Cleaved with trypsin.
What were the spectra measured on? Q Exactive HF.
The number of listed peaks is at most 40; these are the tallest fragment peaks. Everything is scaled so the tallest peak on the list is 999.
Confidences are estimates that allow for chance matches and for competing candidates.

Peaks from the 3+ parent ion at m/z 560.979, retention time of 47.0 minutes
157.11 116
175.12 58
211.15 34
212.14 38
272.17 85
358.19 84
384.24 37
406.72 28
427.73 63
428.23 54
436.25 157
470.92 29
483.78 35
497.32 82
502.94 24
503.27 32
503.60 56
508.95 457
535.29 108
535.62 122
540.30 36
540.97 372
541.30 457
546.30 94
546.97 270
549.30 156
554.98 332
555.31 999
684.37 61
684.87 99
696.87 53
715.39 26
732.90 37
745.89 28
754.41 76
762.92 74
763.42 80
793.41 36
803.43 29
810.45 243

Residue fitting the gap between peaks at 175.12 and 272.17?
The spacing comes out at 97.05. That corresponds to proline (P), residue mass 97.05.

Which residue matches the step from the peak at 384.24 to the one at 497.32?
A gap of 113.08 fits leucine or isoleucine (L/I), residue mass 113.08.

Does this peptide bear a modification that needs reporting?
None.

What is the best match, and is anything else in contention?
RVQLPTDRETGRPR (confidence 99%)

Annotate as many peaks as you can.
555.31 = precursor-17(3+) | 508.95 = y13(3+) | 554.98 = precursor-18(3+) | 810.45 = b7 | 436.25 = y7(2+) | 157.11 = y1-18 | 272.17 = y2 | 358.19 = y6(2+) | 497.32 = b4 | 763.42 = y13(2+) 13C | 754.41 = y13-17(2+) | 762.92 = y13(2+) | 427.73 = y7-17(2+) | 175.12 = y1 | 696.87 = b12-17(2+) | 384.24 = b3 | 793.41 = b7-17 | 483.78 = b8(2+) | 715.39 = y6